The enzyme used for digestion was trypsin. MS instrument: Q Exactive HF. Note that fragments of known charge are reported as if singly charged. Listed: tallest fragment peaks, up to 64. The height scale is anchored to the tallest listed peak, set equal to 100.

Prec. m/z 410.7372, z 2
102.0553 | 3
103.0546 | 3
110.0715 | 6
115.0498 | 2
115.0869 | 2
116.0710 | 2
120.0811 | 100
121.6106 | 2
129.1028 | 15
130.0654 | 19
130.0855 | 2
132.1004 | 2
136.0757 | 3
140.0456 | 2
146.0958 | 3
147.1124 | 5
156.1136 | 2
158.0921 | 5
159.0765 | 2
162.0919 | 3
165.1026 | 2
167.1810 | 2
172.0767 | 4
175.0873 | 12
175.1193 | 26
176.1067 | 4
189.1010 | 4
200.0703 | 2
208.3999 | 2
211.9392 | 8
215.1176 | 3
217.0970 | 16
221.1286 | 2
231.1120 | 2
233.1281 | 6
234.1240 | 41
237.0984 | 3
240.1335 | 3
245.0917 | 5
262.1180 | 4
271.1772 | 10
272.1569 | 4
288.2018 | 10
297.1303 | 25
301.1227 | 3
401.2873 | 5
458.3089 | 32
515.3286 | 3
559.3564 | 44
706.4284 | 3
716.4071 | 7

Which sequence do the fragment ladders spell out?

The neutral mass is 819.460 Da for the 2+ precursor at m/z 410.7372.

We read the y series from the C-terminus, starting from water plus a proton (19.018):
y1 175.1193: +156.1015 = R
y2 288.2018: +113.0825 = L/I
y3 401.2873: +113.0855 = L/I
y4 458.3089: +57.0216 = G
y5 559.3564: +101.0475 = T
y6 706.4284: +147.0720 = F
Step from the final y ion to the whole peptide (MH+): 114.04 = N

Sequence matched: NFTGILR (theoretical mass 819.460 Da). Note that the steps do not separate L from I.

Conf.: 99%
Fragment matches: [(120.0811, "F immonium"), (559.3564, "y5"), (234.1240, "a2"), (458.3089, "y4"), (175.1193, "y1"), (288.2018, "y2"), (271.1772, "y2-NH3"), (401.2873, "y3"), (245.0917, "b2-NH3"), (158.0921, "y1-NH3"), (262.1180, "b2"), (706.4284, "y6"), (159.0765, "TG internal")]